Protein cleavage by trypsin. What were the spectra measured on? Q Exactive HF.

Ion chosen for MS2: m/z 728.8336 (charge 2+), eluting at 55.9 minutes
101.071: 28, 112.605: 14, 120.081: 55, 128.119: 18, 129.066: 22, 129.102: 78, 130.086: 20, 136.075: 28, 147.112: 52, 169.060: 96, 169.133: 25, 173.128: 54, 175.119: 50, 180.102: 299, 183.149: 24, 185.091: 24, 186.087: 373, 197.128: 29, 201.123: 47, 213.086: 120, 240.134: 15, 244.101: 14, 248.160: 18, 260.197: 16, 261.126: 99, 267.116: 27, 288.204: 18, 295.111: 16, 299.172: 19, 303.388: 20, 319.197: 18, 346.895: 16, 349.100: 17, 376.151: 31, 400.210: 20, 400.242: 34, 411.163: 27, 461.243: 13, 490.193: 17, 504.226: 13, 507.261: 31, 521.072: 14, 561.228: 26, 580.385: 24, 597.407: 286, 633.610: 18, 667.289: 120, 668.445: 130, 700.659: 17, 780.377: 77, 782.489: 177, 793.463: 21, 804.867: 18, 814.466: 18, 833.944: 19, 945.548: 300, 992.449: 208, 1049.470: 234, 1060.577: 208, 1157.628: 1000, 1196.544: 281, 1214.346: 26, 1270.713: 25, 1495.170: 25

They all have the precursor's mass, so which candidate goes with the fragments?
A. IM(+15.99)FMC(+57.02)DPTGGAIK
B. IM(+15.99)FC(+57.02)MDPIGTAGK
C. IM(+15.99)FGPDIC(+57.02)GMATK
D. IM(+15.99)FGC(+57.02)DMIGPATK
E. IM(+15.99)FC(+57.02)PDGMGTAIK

C = IM(+15.99)FGPDIC(+57.02)GMATK. Matched b and y ion counts: 5 for A, 4 for B, 10 for C, 7 for D and 5 for E.

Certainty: 99%
Interpreted peaks: 120.081 (Imm-F), 129.102 (y1-H2O+), 130.086 (y1-NH3+), 147.112 (y1+), 197.128 (b2-CH4SO+), 248.160 (y2+), 261.126 (b2+), 319.197 (y3+), 349.100 (int. C(+57.02)GM), 507.261 (y5+), 667.289 (y6+), 780.377 (y7+), 992.449 (y9+), 1049.470 (y10+), 1196.544 (y11+)
Probably mixed in: GQLPDYNAPVILR (2+, m/z 728.40): 175.119 (y1+), 186.087 (b2+), 288.204 (y2+), 299.172 (b3+), 597.407 (y5+), 668.445 (y6+), 782.489 (y7+), 945.548 (y8+), 1060.577 (y9+), 1157.628 (y10+), 1270.713 (y11+)